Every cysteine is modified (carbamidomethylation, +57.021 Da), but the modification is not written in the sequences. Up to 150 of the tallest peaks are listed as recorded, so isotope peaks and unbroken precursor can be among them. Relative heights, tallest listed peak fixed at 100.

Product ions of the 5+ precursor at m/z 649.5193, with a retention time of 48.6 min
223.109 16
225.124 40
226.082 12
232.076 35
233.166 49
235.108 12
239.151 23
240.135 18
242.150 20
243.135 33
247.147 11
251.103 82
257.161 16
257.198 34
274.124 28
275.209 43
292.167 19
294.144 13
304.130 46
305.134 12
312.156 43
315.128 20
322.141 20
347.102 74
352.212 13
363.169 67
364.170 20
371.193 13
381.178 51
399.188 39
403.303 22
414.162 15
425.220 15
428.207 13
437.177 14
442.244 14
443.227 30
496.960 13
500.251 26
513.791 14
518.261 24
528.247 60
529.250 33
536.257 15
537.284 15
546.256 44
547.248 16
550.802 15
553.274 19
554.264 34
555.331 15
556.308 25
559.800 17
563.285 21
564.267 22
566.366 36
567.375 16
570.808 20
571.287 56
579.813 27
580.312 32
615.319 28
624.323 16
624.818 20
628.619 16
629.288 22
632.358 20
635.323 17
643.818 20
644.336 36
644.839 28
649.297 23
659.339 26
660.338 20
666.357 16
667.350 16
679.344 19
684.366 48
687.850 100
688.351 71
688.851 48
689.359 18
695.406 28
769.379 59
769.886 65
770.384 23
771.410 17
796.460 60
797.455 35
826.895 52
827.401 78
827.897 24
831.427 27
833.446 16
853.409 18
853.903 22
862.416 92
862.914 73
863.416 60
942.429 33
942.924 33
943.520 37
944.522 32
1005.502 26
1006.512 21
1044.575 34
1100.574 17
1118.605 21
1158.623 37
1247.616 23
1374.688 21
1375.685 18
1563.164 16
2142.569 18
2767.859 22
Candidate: ELSSFIQKGQELCADYSENTFTEYKKK
Conf.: 99%
Lower-ranked matches: none
Modified residues: only the fixed ones
Elemental formula: C143H219N35O49S
Monoisotopic mass: 3242.5442 Da
Bond coverage: 18 of 26
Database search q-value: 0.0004
Neutral mass: 3242.560 Da
Order not shown by the fragments: E1-L2, S3-F5, I6-Q10
Fragment assignments: 275.21 (y2) | 403.30 (y3) | 566.37 (y4) | 695.41 (y5) | 796.46 (y6) | 943.52 (y7) | 1044.58 (y8) | 1158.62 (y9) | 579.81 (y9 2+) | 644.34 (y10 2+) | 1374.69 (y11) | 687.85 (y11 2+) | 769.38 (y12 2+) | 826.90 (y13 2+) | 862.42 (y14 2+) | 942.43 (y15 2+) | 628.62 (y15 3+) | 243.14 (b2) | 564.27 (b5) | 1118.61 (b10) | 559.80 (b10 2+) | 1247.62 (b11) | 624.32 (b11 2+) | 853.90 (b15 2+) | 257.20 (y2-H2O) | 513.79 (y8-H2O 2+) | 570.81 (y9-H2O 2+) | 635.32 (y10-H2O 2+) | 679.34 (y11-NH3 2+) | 853.41 (y14-H2O 2+) | 225.12 (b2-H2O) | 312.16 (b3-H2O) | 399.19 (b4-H2O) | 546.26 (b5-H2O) | 659.34 (b6-H2O) | 1100.57 (b10-H2O) | 550.80 (b10-H2O 2+) | 615.32 (b11-H2O 2+) | 223.11 (int YS-CO) | 232.08 (int CA) | 235.11 (int SF) | 242.15 (int IQ) | 251.10 (int YS) | 257.16 (int QK) | 274.12 (int LC) | 292.17 (int YK) | 304.13 (int SSF-H2O) | 315.13 (int GQE) | 322.14 (int SSF) | 347.10 (int CAD) | 363.17 (int NTF) | 371.19 (int QEL) | 442.24 (int QKGQ) | 443.23 (int KGQE) | 305.13 (int SSF-H2O iso1) | 364.17 (int NTF iso1) | 567.38 (y4 iso1) | 580.31 (y9 2+ iso1) | 644.84 (y10 2+ iso1) | 660.34 (b6-H2O iso1) | 688.35 (y11 2+ iso1) | 688.85 (y11 2+ iso2) | 689.36 (y11 2+ iso3) | 769.89 (y12 2+ iso1) | 770.38 (y12 2+ iso2) | 827.40 (y13 2+ iso1) | 827.90 (y13 2+ iso2) | 862.91 (y14 2+ iso1) | 863.42 (y14 2+ iso2) | 942.92 (y15 2+ iso1) | 944.52 (y7 iso1) | 1375.69 (y11 iso1)

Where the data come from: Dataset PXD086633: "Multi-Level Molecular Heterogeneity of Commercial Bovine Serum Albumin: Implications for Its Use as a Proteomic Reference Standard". Biological source: Bos taurus. Conditions of this sample: material: commercial serum albumin preparation; commercial source: Amersham/GE Healthcare; extract: reduced, carbamidomethylated, trypsin digest. Digest: trypsin. Spectra were recorded on Q Exactive using HCD fragmentation.